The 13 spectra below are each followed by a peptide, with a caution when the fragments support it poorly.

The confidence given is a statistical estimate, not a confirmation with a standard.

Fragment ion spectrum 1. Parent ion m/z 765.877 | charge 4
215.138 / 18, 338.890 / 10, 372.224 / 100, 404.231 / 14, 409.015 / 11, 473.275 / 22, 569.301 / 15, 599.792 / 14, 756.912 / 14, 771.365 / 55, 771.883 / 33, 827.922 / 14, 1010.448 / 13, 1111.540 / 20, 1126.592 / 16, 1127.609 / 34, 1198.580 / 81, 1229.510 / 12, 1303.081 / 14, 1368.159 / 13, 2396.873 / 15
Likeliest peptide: VGTADTKANSISC[Carbamidomethyl]TLTEISGGSSHNVTPQK
Probability correct: 60%
Competing matches: something else (prob. 40%)
Marked peaks:
215.138 / 18 [int. TL], 338.890 / 10 [unknown], 372.224 / 100 [y3], 404.231 / 14 [unknown], 409.015 / 11 [unknown], 473.275 / 22 [y4], 569.301 / 15 [unknown], 599.792 / 14 [y12++], 756.912 / 14 [unknown], 771.365 / 55 [unknown], 771.883 / 33 [unknown], 827.922 / 14 [y16++], 1010.448 / 13 [unknown], 1111.540 / 20 [y11], 1126.592 / 16 [unknown], 1127.609 / 34 [unknown], 1198.580 / 81 [y12], 1229.510 / 12 [unknown], 1303.081 / 14 [unknown], 1368.159 / 13 [unknown], 2396.873 / 15 [unknown]

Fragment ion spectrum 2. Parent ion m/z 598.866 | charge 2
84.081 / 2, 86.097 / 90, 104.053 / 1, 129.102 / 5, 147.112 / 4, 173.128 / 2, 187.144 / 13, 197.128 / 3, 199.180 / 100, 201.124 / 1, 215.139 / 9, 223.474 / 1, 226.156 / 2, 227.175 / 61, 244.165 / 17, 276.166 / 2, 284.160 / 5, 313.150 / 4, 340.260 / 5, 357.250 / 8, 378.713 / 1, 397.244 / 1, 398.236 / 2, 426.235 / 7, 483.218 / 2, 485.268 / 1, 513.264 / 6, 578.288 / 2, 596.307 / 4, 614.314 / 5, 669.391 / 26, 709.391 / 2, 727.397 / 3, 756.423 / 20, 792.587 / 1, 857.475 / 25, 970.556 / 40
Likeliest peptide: LILTSPSGALPK
Probability correct: 99%
Competing matches: nothing close
Theoretical neutral mass: 1195.7176 Da
Matched intensity: 91%
Protein: Alpha/beta hydrolase fold protein (NVIE_018400, A0A060HLJ2)
Location: 128-139
Marked peaks:
84.081 / 2 [imm K-NH3], 86.097 / 90 [imm L/I], 104.053 / 1 [unknown], 129.102 / 5 [y1-H2O], 147.112 / 4 [y1], 173.128 / 2 [unknown], 187.144 / 13 [int. LT-CO], 197.128 / 3 [int. LT-H2O], 199.180 / 100 [a2], 201.124 / 1 [unknown], 215.139 / 9 [int. LT], 223.474 / 1 [unknown], 226.156 / 2 [y2-H2O], 227.175 / 61 [b2], 244.165 / 17 [y2], 276.166 / 2 [unknown], 284.160 / 5 [unknown], 313.150 / 4 [int. PSGA], 340.260 / 5 [b3], 357.250 / 8 [y3], 378.713 / 1 [y8++], 397.244 / 1 [unknown], 398.236 / 2 [unknown], 426.235 / 7 [int. PSGAL], 483.218 / 2 [unknown], 485.268 / 1 [unknown], 513.264 / 6 [unknown], 578.288 / 2 [unknown], 596.307 / 4 [unknown], 614.314 / 5 [unknown], 669.391 / 26 [y7], 709.391 / 2 [unknown], 727.397 / 3 [unknown], 756.423 / 20 [y8], 792.587 / 1 [unknown], 857.475 / 25 [y9], 970.556 / 40 [y10]

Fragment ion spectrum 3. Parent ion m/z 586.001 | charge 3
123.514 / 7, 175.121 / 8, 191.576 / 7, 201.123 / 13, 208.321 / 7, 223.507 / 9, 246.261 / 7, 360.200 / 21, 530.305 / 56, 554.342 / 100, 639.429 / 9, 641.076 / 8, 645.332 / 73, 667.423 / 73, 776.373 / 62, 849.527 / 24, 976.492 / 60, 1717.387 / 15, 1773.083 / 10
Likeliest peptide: RVVAQLLSLMDGLNAR
Probability correct: 99%
Competing matches: nothing close
Theoretical neutral mass: 1754.9825 Da
Matched intensity: 88%
Protein: Cell division cycle protein 48 (cdc48-3, A0A060HPG6)
Location: 307-322
Marked peaks:
123.514 / 7 [unknown], 175.121 / 8 [y1], 191.576 / 7 [unknown], 201.123 / 13 [int. LS], 208.321 / 7 [unknown], 223.507 / 9 [unknown], 246.261 / 7 [unknown], 360.200 / 21 [y3], 530.305 / 56 [y5], 554.342 / 100 [b5], 639.429 / 9 [a6], 641.076 / 8 [unknown], 645.332 / 73 [y6], 667.423 / 73 [b6], 776.373 / 62 [y7], 849.527 / 24 [b8-H2O], 976.492 / 60 [y9], 1717.387 / 15 [unknown], 1773.083 / 10 [unknown]

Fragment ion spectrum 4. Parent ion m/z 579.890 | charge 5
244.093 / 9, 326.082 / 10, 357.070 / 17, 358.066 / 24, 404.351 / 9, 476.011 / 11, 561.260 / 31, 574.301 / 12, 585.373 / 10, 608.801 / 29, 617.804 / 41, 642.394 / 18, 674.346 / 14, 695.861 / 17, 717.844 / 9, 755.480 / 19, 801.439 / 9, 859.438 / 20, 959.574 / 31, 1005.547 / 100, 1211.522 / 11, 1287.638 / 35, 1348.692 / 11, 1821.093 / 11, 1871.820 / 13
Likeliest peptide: SIETHHTVLESAEAGDNVGFNLRGVDK
Probability correct: 60%
Competing matches: something else (prob. 40%)
Marked peaks:
244.093 / 9 [int. AGD], 326.082 / 10 [unknown], 357.070 / 17 [unknown], 358.066 / 24 [unknown], 404.351 / 9 [unknown], 476.011 / 11 [unknown], 561.260 / 31 [unknown], 574.301 / 12 [b10++], 585.373 / 10 [unknown], 608.801 / 29 [b11-H2O++], 617.804 / 41 [b11++], 642.394 / 18 [unknown], 674.346 / 14 [unknown], 695.861 / 17 [y13++], 717.844 / 9 [b13++], 755.480 / 19 [unknown], 801.439 / 9 [unknown], 859.438 / 20 [unknown], 959.574 / 31 [unknown], 1005.547 / 100 [y9], 1211.522 / 11 [unknown], 1287.638 / 35 [b12-H2O], 1348.692 / 11 [unknown], 1821.093 / 11 [unknown], 1871.820 / 13 [unknown]

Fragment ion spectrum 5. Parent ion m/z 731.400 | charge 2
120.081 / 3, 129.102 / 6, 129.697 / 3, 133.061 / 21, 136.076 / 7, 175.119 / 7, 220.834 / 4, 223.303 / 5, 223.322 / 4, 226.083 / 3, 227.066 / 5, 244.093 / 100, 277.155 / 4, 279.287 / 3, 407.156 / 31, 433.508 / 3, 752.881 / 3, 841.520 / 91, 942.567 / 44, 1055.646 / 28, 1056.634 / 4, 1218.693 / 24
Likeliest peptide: DQYLTPITELIR
Probability correct: 90%
Competing matches: nothing close
Theoretical neutral mass: 1460.7875 Da
Matched intensity: 86%
Protein: Putative phosphohydrolase, DHH superfamily (NVIE_014600, A0A060HQ77)
Location: 152-163
Marked peaks:
120.081 / 3 [unknown], 129.102 / 6 [unknown], 129.697 / 3 [unknown], 133.061 / 21 [unknown], 136.076 / 7 [imm Y], 175.119 / 7 [y1], 220.834 / 4 [unknown], 223.303 / 5 [unknown], 223.322 / 4 [unknown], 226.083 / 3 [b2-H2O], 227.066 / 5 [b2-NH3], 244.093 / 100 [b2], 277.155 / 4 [int. YL], 279.287 / 3 [unknown], 407.156 / 31 [b3], 433.508 / 3 [unknown], 752.881 / 3 [unknown], 841.520 / 91 [y7], 942.567 / 44 [y8], 1055.646 / 28 [y9], 1056.634 / 4 [unknown], 1218.693 / 24 [y10]

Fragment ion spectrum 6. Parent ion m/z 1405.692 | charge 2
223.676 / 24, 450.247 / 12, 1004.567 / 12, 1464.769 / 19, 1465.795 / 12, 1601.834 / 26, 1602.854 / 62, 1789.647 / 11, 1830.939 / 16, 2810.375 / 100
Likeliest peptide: SVVDNGDFFEVHELFAENVLVGFAR
Probability correct: 60%
Competing matches: something else (prob. 40%)
Marked peaks:
223.676 / 24 [unknown], 450.247 / 12 [y4], 1004.567 / 12 [y9], 1464.769 / 19 [y13], 1465.795 / 12 [unknown], 1601.834 / 26 [y14], 1602.854 / 62 [unknown], 1789.647 / 11 [unknown], 1830.939 / 16 [unknown], 2810.375 / 100 [parent]

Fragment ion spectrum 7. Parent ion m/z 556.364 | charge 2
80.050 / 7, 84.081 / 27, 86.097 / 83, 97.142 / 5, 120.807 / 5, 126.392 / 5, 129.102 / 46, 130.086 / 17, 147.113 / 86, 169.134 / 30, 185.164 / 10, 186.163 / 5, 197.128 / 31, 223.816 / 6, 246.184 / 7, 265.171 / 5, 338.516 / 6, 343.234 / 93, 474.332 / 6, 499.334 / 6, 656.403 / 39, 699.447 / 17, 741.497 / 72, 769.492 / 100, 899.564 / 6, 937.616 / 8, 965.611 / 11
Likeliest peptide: RVLTVSIPVK
Probability correct: 90%
Competing matches: nothing close
Theoretical neutral mass: 1110.7125 Da
Matched intensity: 88%
Protein: Glutamate dehydrogenase (gdhA, A0A060HPJ2)
Location: 37-46
Marked peaks:
80.050 / 7 [unknown], 84.081 / 27 [imm K-NH3], 86.097 / 83 [imm L/I], 97.142 / 5 [unknown], 120.807 / 5 [unknown], 126.392 / 5 [unknown], 129.102 / 46 [y1-H2O], 130.086 / 17 [y1-NH3], 147.113 / 86 [y1], 169.134 / 30 [int. PV-CO], 185.164 / 10 [unknown], 186.163 / 5 [unknown], 197.128 / 31 [int. PV], 223.816 / 6 [unknown], 246.184 / 7 [y2], 265.171 / 5 [unknown], 338.516 / 6 [unknown], 343.234 / 93 [y3], 474.332 / 6 [unknown], 499.334 / 6 [unknown], 656.403 / 39 [b6], 699.447 / 17 [unknown], 741.497 / 72 [a7], 769.492 / 100 [b7], 899.564 / 6 [unknown], 937.616 / 8 [y9-H2O], 965.611 / 11 [b9]

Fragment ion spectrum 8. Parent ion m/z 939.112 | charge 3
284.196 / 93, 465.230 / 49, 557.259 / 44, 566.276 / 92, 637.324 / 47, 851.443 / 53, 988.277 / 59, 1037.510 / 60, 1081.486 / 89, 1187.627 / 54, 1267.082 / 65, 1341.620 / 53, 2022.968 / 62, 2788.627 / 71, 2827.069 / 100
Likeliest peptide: AVIFSHTTSEIKC[Carbamidomethyl]SGC[Carbamidomethyl]GETLATSSGSK
Probability correct: 90%
Competing matches: nothing close
Theoretical neutral mass: 2814.3164 Da
Matched intensity: 49%
Protein: Small ribosomal subunit protein eS27 (rps27e, A0A060HMI0)
Location: 27-53
Marked peaks:
284.196 / 93 [b3], 465.230 / 49 [y5], 557.259 / 44 [unknown], 566.276 / 92 [y6], 637.324 / 47 [y7], 851.443 / 53 [y9], 988.277 / 59 [unknown], 1037.510 / 60 [y11], 1081.486 / 89 [b20-NH3++], 1187.627 / 54 [unknown], 1267.082 / 65 [unknown], 1341.620 / 53 [unknown], 2022.968 / 62 [unknown], 2788.627 / 71 [unknown], 2827.069 / 100 [unknown]

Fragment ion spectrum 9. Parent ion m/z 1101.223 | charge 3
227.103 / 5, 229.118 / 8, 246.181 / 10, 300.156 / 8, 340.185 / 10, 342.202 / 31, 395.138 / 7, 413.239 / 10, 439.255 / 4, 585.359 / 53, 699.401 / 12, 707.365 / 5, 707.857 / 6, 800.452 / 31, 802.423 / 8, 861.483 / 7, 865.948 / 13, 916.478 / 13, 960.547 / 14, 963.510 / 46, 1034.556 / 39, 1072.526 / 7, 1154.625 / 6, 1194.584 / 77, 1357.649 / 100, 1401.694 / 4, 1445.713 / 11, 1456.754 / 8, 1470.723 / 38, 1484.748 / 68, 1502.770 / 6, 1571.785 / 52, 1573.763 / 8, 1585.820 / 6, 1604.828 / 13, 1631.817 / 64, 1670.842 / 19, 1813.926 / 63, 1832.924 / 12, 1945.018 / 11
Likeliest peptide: LDLAPTHLVGHSDGAFVTLYC[Carbamidomethyl]AYTNPELVK
Probability correct: 99%
Competing matches: nothing close
Theoretical neutral mass: 3300.6489 Da
Matched intensity: 91%
Protein: Putative Alpha/beta hydrolase fold (NVIE_007160, A0A060HI25)
Location: 99-128
Marked peaks:
227.103 / 5 [int. PE], 229.118 / 8 [b2], 246.181 / 10 [y2], 300.156 / 8 [int. DLA], 340.185 / 10 [int. PEL], 342.202 / 31 [b3], 395.138 / 7 [int. YC[Carbamidomethyl]A], 413.239 / 10 [b4], 439.255 / 4 [int. PELV], 585.359 / 53 [y5], 699.401 / 12 [y6], 707.365 / 5 [b14++], 707.857 / 6 [unknown], 800.452 / 31 [y7], 802.423 / 8 [unknown], 861.483 / 7 [b8], 865.948 / 13 [b17++], 916.478 / 13 [b18++], 960.547 / 14 [b9], 963.510 / 46 [y8], 1034.556 / 39 [y9], 1072.526 / 7 [unknown], 1154.625 / 6 [b11], 1194.584 / 77 [y10], 1357.649 / 100 [y11], 1401.694 / 4 [unknown], 1445.713 / 11 [unknown], 1456.754 / 8 [a15], 1470.723 / 38 [y12], 1484.748 / 68 [b15], 1502.770 / 6 [unknown], 1571.785 / 52 [y13], 1573.763 / 8 [unknown], 1585.820 / 6 [unknown], 1604.828 / 13 [unknown], 1631.817 / 64 [b16], 1670.842 / 19 [y14], 1813.926 / 63 [b18-H2O], 1832.924 / 12 [unknown], 1945.018 / 11 [b19]

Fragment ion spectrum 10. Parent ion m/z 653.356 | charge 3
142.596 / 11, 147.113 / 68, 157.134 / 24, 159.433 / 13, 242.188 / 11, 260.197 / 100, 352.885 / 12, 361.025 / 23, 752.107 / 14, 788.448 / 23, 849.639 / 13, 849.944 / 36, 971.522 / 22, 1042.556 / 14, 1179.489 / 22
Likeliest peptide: ALTLRDVSDAQGVKEDIK
Probability correct: 90%
Competing matches: nothing close
Theoretical neutral mass: 1957.0480 Da
Matched intensity: 74%
Protein: Cell division protein SepF (NVIE_000440, A0A060HM15)
Location: 17-34
Marked peaks:
142.596 / 11 [unknown], 147.113 / 68 [y1], 157.134 / 24 [a2], 159.433 / 13 [unknown], 242.188 / 11 [y2-H2O], 260.197 / 100 [y2], 352.885 / 12 [unknown], 361.025 / 23 [unknown], 752.107 / 14 [unknown], 788.448 / 23 [y7], 849.639 / 13 [unknown], 849.944 / 36 [b16++], 971.522 / 22 [b9], 1042.556 / 14 [b10], 1179.489 / 22 [unknown]

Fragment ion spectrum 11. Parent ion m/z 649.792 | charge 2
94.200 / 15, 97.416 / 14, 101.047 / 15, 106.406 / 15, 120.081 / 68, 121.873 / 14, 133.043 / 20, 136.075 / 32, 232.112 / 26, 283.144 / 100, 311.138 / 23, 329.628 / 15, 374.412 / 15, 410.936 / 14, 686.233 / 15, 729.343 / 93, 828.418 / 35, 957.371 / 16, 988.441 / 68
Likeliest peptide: FYC[Carbamidomethyl]VSC[Carbamidomethyl]AVHR
Probability correct: 90%
Competing matches: nothing close
Theoretical neutral mass: 1297.5696 Da
Matched intensity: 72%
Protein: 30S ribosomal protein S26e (rps26e, A0A060HHC6)
Location: 68-77
Marked peaks:
94.200 / 15 [unknown], 97.416 / 14 [unknown], 101.047 / 15 [unknown], 106.406 / 15 [unknown], 120.081 / 68 [imm F], 121.873 / 14 [unknown], 133.043 / 20 [imm C(cam)], 136.075 / 32 [imm Y], 232.112 / 26 [unknown], 283.144 / 100 [a2], 311.138 / 23 [b2], 329.628 / 15 [unknown], 374.412 / 15 [unknown], 410.936 / 14 [unknown], 686.233 / 15 [unknown], 729.343 / 93 [y6], 828.418 / 35 [y7], 957.371 / 16 [unknown], 988.441 / 68 [y8]

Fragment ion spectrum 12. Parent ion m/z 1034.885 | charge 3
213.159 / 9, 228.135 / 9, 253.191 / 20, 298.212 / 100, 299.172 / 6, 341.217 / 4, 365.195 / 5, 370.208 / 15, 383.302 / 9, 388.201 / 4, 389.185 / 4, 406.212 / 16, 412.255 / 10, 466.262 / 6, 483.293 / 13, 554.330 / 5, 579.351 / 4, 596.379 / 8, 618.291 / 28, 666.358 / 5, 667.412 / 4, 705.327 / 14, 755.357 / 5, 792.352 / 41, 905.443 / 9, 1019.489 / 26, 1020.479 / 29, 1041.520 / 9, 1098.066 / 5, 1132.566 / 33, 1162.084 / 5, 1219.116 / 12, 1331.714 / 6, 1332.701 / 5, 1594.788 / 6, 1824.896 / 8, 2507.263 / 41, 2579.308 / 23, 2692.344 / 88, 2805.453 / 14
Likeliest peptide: IALINAALEIEKTEFDAKINISSPDQMK
Probability correct: 90%
Competing matches: nothing close
Theoretical neutral mass: 3101.6319 Da
Matched intensity: 75%
Protein: Archaeal thermosome (thsA, A0A060HVX6)
Location: 243-270
Marked peaks:
213.159 / 9 [unknown], 228.135 / 9 [int. IN], 253.191 / 20 [unknown], 298.212 / 100 [b3], 299.172 / 6 [int. INA], 341.217 / 4 [int. LIN], 365.195 / 5 [unknown], 370.208 / 15 [int. INAA], 383.302 / 9 [unknown], 388.201 / 4 [y3-H2O], 389.185 / 4 [y3-NH3], 406.212 / 16 [y3], 412.255 / 10 [int. ALIN], 466.262 / 6 [unknown], 483.293 / 13 [unknown], 554.330 / 5 [unknown], 579.351 / 4 [b6-NH3], 596.379 / 8 [b6], 618.291 / 28 [y5], 666.358 / 5 [y12++], 667.412 / 4 [b7], 705.327 / 14 [y6], 755.357 / 5 [unknown], 792.352 / 41 [y7], 905.443 / 9 [y8], 1019.489 / 26 [y9], 1020.479 / 29 [unknown], 1041.520 / 9 [unknown], 1098.066 / 5 [unknown], 1132.566 / 33 [y10], 1162.084 / 5 [y20++], 1219.116 / 12 [unknown], 1331.714 / 6 [y12], 1332.701 / 5 [unknown], 1594.788 / 6 [unknown], 1824.896 / 8 [unknown], 2507.263 / 41 [y22], 2579.308 / 23 [unknown], 2692.344 / 88 [y24], 2805.453 / 14 [y25]

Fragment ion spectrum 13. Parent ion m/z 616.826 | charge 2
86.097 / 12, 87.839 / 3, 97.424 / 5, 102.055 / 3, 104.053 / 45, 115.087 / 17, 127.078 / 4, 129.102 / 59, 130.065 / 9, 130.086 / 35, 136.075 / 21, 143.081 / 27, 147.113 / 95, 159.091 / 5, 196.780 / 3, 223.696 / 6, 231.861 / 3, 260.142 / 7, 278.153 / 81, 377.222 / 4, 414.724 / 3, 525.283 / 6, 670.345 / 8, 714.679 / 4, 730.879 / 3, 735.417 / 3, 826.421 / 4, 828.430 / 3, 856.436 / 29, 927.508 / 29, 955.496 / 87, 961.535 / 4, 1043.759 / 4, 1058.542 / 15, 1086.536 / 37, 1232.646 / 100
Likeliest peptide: AAELREWVMK
Probability correct: 99%
Competing matches: nothing close
Theoretical neutral mass: 1231.6383 Da
Matched intensity: 90%
Protein: Uncharacterized protein (NVIE_023310, A0A060HJ35)
Location: 14-23
Marked peaks:
86.097 / 12 [imm L/I], 87.839 / 3 [unknown], 97.424 / 5 [unknown], 102.055 / 3 [imm E], 104.053 / 45 [imm M], 115.087 / 17 [a2], 127.078 / 4 [unknown], 129.102 / 59 [y1-H2O], 130.065 / 9 [unknown], 130.086 / 35 [y1-NH3], 136.075 / 21 [unknown], 143.081 / 27 [b2], 147.113 / 95 [y1], 159.091 / 5 [imm W], 196.780 / 3 [unknown], 223.696 / 6 [unknown], 231.861 / 3 [unknown], 260.142 / 7 [y2-H2O], 278.153 / 81 [y2], 377.222 / 4 [y3], 414.724 / 3 [unknown], 525.283 / 6 [unknown], 670.345 / 8 [b6], 714.679 / 4 [unknown], 730.879 / 3 [unknown], 735.417 / 3 [unknown], 826.421 / 4 [unknown], 828.430 / 3 [a7], 856.436 / 29 [b7], 927.508 / 29 [a8], 955.496 / 87 [b8], 961.535 / 4 [y7], 1043.759 / 4 [unknown], 1058.542 / 15 [a9], 1086.536 / 37 [b9], 1232.646 / 100 [parent]

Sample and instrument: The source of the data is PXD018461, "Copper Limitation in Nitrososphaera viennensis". Source organism: Nitrososphaera viennensis EN76. Proteolysis was carried out with trypsin. For these measurements the instrument was Q Exactive Plus. Where isotope peaks gave a fragment's charge, it was converted to its singly charged m/z.